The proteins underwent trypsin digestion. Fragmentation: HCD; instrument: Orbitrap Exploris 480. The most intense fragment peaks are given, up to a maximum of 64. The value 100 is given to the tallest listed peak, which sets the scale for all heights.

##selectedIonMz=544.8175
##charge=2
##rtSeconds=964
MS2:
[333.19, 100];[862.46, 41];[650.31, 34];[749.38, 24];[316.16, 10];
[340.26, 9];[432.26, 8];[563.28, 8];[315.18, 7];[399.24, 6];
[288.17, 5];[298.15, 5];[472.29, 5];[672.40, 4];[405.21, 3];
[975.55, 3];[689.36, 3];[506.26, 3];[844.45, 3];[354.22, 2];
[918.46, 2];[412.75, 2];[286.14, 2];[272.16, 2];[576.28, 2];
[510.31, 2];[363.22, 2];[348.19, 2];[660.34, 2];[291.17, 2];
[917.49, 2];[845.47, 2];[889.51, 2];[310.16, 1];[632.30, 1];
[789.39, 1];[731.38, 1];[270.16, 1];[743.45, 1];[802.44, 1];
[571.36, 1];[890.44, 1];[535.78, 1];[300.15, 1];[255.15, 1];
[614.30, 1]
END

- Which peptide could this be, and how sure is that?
  IILVSGTGGSGK
Reliability: 0.99
Lower-ranked matches: none found

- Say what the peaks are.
    291.17 y3
  348.19 y4
  405.21 y5
  506.26 y6
  563.28 y7
  650.31 y8
  749.38 y9
  862.46 y10
  975.55 y11
  340.26 b3
  632.30 y8-H2O
  844.45 y10-H2O

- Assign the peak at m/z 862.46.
  At m/z 862.46 the ion is y10, which denotes the last 10 residues (LVSGTGGSGK), charge 1+.

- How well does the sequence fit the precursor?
  The mass error is -3.0 ppm, as the calculated m/z is 544.8191.

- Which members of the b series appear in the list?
  b3.